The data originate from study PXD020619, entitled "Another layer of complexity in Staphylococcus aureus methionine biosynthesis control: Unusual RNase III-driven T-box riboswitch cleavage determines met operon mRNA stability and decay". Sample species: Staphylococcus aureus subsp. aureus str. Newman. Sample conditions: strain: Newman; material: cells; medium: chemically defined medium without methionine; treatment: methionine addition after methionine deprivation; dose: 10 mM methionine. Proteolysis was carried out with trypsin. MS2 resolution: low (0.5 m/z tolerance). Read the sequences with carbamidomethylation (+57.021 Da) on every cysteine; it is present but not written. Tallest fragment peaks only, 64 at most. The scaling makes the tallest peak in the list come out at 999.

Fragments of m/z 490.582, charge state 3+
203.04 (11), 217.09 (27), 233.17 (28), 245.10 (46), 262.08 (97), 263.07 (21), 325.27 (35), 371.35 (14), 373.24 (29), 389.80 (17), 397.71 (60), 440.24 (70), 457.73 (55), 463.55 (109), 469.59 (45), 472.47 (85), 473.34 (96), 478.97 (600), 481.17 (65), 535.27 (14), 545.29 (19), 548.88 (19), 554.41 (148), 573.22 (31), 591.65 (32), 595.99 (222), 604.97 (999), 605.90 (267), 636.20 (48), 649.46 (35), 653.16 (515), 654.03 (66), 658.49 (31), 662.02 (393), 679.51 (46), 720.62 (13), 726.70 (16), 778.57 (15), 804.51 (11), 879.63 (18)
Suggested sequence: FNTEVTENLM(+15.99)KK
Chance of being right: 99%
Modified residues: oxidation on M10
Calculated monoisotopic mass: 1468.7232 Da
Bond coverage: 6 of 11
Measured neutral mass: 1468.724 Da
Explained peaks:
245.10 → b2-NH3
262.08 → b2
325.27 → y5²⁺
440.24 → y7²⁺
554.41 → y9²⁺
595.99 → y10-H2O²⁺
604.97 → y10²⁺
649.46 → y5
653.16 → y11-H2O²⁺ or b11-H2O²⁺
662.02 → y11²⁺
778.57 → y6